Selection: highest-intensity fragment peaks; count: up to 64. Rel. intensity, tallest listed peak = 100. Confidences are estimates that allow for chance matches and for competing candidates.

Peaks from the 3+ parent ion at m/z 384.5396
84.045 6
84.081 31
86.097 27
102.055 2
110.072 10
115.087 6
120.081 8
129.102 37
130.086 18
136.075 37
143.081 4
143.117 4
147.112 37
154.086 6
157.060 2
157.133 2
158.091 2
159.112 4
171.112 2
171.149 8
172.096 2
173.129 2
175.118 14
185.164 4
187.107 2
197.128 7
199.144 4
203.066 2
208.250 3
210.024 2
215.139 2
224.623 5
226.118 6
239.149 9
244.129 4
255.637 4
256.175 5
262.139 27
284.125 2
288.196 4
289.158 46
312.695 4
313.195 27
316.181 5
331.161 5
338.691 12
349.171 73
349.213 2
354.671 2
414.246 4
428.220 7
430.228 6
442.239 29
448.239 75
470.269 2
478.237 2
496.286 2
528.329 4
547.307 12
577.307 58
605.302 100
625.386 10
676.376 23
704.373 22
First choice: VREGYVVSDK
Conf.: 99%
PTMs: none
Chemical formula: C50H82N14O17
Share of listed intensity explained: 73%
Backbone bonds with an ion: 7 of 9
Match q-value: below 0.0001
Protein match: Small ribosomal subunit protein uS17 (rpsQ, A0A9R0U646)
Residues: 16-25
Taxon: Amycolatopsis mediterranei
Residues the ladder does not order: V1-R2, E3-G4
Peak annotations:
  84.045 imm. E-H2O
  84.081 imm. K-NH3
  102.055 imm. E
  120.081 b2-NH3++
  129.102 y1-H2O
  130.086 y1-NH3
  136.075 imm. Y
  147.112 y1
  159.112 int. VS-CO
  171.149 int. VV-CO
  187.107 int. VS
  199.144 int. VV
  203.066 int. SD
  224.623 y4++
  239.149 b2-NH3
  244.129 y2-H2O
  256.175 b2
  262.139 y2
  331.161 y3-H2O
  349.171 y3
  414.246 a4
  430.228 y4-H2O
  442.239 b4
  448.239 y4
  547.307 y5
  577.307 a5
  605.302 b5
  676.376 a6
  704.373 b6

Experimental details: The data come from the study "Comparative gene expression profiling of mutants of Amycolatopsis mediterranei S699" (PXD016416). organism=Amycolatopsis mediterranei S699. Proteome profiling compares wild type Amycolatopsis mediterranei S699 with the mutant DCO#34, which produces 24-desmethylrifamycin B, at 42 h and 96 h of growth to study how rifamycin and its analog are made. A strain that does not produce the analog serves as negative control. The sample: material: cells. Cleaved with trypsin. MS used: Q Exactive.